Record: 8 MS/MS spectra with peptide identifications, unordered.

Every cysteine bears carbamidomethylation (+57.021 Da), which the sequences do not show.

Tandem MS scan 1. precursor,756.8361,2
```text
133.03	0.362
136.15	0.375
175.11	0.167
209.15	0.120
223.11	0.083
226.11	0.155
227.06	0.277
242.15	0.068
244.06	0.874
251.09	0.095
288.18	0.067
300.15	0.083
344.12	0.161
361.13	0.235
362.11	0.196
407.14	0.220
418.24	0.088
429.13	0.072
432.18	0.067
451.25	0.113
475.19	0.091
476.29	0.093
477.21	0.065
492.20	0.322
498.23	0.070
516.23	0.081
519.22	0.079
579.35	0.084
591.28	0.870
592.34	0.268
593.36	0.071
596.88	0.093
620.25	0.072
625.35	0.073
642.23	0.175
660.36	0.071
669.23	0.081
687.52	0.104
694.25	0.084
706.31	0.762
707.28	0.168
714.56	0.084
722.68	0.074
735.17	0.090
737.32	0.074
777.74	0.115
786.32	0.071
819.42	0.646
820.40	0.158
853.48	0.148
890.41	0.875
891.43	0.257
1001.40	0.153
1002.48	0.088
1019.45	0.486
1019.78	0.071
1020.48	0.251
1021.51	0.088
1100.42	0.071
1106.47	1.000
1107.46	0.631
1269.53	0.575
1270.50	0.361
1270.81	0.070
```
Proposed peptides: {"DQYSEAIDVMGER": "99%"}
Mods: none
Formula: C62H97N17O25S
Identified fragments: immonium Y (136.15), y1 (175.11), b2-H2O (226.11), b2-NH3 (227.06), b2 (244.06), y3-NH3 (344.12), y3 (361.13), b3 (407.14), y4-NH3 (475.19), b4-H2O (476.29), y4 (492.20), y5 (591.28), y5 isotope (592.34), b6 (694.25), y6 (706.31), y6 isotope (707.28), y7 (819.42), y7 isotope (820.40), y8 (890.41), y8 isotope (891.43), y9-H2O (1001.40), y9 (1019.45), y10 (1106.47), y10 isotope (1107.46), y11 (1269.53), y11 isotope (1270.50)

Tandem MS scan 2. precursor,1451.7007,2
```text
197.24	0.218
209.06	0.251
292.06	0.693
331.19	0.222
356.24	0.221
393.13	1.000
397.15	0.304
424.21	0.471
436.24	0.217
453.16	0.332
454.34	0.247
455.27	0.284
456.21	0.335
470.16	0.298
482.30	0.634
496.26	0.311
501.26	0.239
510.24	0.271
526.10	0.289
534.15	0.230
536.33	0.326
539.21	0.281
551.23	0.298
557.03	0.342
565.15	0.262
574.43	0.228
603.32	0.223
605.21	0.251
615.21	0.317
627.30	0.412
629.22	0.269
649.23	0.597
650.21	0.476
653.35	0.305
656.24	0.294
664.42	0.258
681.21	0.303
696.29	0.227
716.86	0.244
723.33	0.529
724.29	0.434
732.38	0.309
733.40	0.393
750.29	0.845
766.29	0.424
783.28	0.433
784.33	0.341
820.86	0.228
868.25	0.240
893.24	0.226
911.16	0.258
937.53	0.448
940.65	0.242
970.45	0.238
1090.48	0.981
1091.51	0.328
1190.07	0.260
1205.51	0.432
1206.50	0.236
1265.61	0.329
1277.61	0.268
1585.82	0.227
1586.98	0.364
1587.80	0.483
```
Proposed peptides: {"NDYYQVTGNYVPVIADGGLITGGDICK": "90%"}
Mods: only the fixed ones
Formula: C128H196N32O43S
Identified fragments: b3 (393.13), b4-NH3 (539.21), y6 (649.23), a5 (656.24), y7 (750.29), b6-NH3 (766.29), b6 (783.28), y11 (1090.48), y11 isotope (1091.51), y12 (1205.51), y12 isotope (1206.50), y16 (1585.82)

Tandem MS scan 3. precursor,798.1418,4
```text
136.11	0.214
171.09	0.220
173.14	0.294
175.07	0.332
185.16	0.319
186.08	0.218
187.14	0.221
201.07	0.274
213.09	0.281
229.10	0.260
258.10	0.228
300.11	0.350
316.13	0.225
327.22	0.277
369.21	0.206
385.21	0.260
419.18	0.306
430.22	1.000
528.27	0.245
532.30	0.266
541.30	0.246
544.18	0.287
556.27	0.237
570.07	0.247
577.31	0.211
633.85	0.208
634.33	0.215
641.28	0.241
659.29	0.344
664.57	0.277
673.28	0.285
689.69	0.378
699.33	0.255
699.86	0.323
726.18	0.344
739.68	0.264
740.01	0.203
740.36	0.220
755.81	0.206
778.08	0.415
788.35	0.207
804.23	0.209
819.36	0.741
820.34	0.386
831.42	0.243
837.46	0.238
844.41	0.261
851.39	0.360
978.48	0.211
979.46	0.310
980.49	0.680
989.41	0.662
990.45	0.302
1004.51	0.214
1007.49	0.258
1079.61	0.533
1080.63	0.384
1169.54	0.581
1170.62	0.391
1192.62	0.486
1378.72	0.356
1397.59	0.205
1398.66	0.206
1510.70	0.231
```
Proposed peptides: {"IVIGEGERDEAPMLYIGEEVGICTQPDAK": "90%"}
Mods: only the fixed ones
Formula: C137H221N35O48S2
Identified fragments: immonium Y (136.11), a2 (185.16), y2-NH3 (201.07), b2 (213.09), y3-NH3 (316.13), y4 (430.22), a6 or y5-NH3 (541.30), b12^2 (633.85), y6-H2O (641.28), y6 (659.29), b13^2 (699.33), b14^2 (755.81), y7 (819.36), y7 isotope (820.34), y15-H2O^2 or y22^3 (831.42), b15^2 or b8-NH3 (837.46), b18-NH3^2 or b18-H2O^2 (978.48), y9 (989.41), y9 isotope (990.45), b11 (1169.54), b11 isotope (1170.62), b13 (1397.59), b13 isotope (1398.66), b14 (1510.70)

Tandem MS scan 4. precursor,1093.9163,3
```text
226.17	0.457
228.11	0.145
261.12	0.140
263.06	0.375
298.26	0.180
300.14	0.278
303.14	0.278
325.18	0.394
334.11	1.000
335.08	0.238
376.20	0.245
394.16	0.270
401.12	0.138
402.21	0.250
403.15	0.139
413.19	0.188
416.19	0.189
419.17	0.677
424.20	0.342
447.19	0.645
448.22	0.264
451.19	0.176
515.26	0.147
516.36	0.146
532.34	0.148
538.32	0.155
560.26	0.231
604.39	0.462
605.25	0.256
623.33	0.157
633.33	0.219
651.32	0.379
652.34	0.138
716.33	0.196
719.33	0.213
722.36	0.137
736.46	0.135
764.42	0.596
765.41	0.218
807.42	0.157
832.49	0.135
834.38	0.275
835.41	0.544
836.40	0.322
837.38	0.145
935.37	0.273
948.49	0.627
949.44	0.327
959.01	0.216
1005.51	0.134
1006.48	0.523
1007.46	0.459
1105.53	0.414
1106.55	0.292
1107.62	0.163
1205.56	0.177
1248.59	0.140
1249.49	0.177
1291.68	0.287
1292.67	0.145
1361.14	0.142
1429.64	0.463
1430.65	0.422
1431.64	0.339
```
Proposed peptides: {"FDAILPPAQGSILAIGASQPQVVATDDGMIGVK": "90%"}
Mods: none
Formula: C146H239N37O46S
Identified fragments: y2-H2O (228.11), b2 (263.06), y3 (303.14), b3 (334.11), y4 (416.19), a4 (419.17), b4 (447.19), b4 isotope (448.22), b5 (560.26), y6 (604.39), y7 (719.33), b7-H2O (736.46), b8-H2O (807.42), y8 (834.38), y9 (935.37), y10 (1006.48), y11 (1105.53), y11 isotope (1106.55), y28^2 (1361.14), y14 (1429.64), y14 isotope (1430.65)

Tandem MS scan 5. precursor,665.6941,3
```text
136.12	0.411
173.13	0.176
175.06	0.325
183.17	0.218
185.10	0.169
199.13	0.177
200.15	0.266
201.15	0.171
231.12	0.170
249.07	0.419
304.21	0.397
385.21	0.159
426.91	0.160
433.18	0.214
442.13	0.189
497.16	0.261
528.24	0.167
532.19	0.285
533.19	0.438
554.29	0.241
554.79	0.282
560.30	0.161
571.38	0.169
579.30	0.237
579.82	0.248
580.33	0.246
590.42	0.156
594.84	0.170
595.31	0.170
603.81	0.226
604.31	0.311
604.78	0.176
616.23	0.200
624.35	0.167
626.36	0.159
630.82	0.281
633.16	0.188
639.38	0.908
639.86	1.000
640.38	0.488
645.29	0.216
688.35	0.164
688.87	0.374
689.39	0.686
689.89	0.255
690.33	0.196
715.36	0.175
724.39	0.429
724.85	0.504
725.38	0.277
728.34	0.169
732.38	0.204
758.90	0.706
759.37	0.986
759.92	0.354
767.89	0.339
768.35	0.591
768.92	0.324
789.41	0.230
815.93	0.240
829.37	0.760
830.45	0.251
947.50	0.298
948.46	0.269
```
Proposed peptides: {"IRKPTCHITVAVASLVDD": "90%"}
Mods: only the fixed ones
Formula: C86H147N25O27S
Identified fragments: y2-H2O (231.12), y2 (249.07), b9^2 (554.79), b5-NH3 (579.30), b10-H2O^2 (594.84), b10^2 (604.31), b11^2 (639.86), b12^2 (689.39), b13^2 (724.85), b14^2 (768.35), y8 (789.41)

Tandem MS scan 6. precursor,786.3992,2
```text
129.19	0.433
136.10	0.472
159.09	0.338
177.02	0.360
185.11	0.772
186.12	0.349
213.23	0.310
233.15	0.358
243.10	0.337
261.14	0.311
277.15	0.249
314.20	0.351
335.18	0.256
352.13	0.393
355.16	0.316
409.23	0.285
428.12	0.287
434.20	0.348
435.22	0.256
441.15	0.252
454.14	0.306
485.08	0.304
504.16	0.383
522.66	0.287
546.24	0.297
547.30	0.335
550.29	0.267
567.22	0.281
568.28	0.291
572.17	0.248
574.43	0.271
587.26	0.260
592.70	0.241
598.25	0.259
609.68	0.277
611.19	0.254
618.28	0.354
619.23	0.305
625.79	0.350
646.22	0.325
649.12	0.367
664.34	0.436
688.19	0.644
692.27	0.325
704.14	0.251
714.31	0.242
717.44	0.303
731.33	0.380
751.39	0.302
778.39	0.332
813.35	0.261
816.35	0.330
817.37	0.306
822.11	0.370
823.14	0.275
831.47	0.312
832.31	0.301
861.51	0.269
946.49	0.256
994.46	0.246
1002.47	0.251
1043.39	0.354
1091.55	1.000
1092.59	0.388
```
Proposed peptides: {"GFFEPYKEQWLK": "99%"}
Mods: none
Formula: C78H106N16O19
Identified fragments: y1-H2O (129.19), immonium Y (136.10), immonium W (159.09), a2 (177.02), b3 (352.13), y3-H2O (428.12), y8^2 (546.24), a5 (550.29), y4 (574.43), y9^2 (611.19), y6 (831.47), y7 (994.46), y8 (1091.55), y8 isotope (1092.59)

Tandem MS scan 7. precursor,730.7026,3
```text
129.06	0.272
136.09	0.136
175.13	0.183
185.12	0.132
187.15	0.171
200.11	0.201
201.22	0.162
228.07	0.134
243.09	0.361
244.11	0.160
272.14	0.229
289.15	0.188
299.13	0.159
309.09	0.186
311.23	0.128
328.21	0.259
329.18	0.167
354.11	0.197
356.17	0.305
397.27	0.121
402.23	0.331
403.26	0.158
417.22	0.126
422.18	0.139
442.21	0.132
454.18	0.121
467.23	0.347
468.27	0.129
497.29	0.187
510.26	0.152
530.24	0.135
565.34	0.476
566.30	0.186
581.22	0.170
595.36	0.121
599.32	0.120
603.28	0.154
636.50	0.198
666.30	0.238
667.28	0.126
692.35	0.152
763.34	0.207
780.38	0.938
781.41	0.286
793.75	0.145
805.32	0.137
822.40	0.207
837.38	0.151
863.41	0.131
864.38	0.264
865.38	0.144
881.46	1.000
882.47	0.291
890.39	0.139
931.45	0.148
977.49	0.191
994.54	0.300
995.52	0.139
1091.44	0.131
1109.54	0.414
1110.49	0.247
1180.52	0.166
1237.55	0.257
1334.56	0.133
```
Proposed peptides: {"GANLQGANLNGADLTNTYLNR": "99%"}
Mods: none
Formula: C91H148N30O33
Identified fragments: b2 (129.06), immonium Y (136.09), y1 (175.13), b3 (243.09), y2-NH3 (272.14), y2 (289.15), a4 (328.21), b4 (356.17), y3 (402.23), b5-NH3 (467.23), b5-NH3 isotope (468.27), y4 (565.34), y4 isotope (566.30), y5 (666.30), y5 isotope (667.28), y6-NH3 or b16^2 (763.34), y6 (780.38), y6 isotope (781.41), b9-NH3 (822.40), y7-H2O (863.41), y7-NH3 (864.38), y7-NH3 isotope (865.38), y7 (881.46), y7 isotope (882.47), y8-NH3 (977.49), y8 (994.54), y8 isotope (995.52), y9 (1109.54), y9 isotope (1110.49), y10 (1180.52), y11 (1237.55)

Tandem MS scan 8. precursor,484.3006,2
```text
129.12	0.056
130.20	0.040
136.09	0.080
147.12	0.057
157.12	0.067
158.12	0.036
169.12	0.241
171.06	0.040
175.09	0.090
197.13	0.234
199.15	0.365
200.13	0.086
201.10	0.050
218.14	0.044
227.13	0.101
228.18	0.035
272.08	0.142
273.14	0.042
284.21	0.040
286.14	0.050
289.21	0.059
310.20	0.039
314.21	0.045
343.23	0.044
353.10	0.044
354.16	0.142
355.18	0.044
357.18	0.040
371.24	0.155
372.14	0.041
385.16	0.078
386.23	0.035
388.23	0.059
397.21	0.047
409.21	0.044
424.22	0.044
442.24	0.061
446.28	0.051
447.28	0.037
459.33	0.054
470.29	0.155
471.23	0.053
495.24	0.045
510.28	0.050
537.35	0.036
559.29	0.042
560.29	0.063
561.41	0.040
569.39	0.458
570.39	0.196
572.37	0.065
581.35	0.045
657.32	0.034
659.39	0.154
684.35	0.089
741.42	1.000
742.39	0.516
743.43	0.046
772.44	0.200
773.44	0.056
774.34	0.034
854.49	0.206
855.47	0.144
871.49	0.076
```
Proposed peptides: {"ILGDVVPVR": "99%"}
Mods: none
Formula: C44H78N12O12
Identified fragments: y1-H2O (157.12), y1 (175.09), a2 (199.15), b2 (227.13), b3 (284.21), y3-NH3 (354.16), y3-NH3 isotope (355.18), y3 (371.24), y3 isotope (372.14), y4 (470.29), y4 isotope (471.23), y5 (569.39), y5 isotope (570.39), y6 (684.35), y7 (741.42), y7 isotope (742.39), y8 (854.49), y8 isotope (855.47)

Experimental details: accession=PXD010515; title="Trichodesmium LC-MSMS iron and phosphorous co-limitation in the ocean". Sample species: Trichodesmium erythraeum IMS101. Experimental condition: strain: IMS101. Enzyme: trypsin. The measurements were made on Orbitrap Fusion. MS2 resolution: low (0.5 m/z tolerance).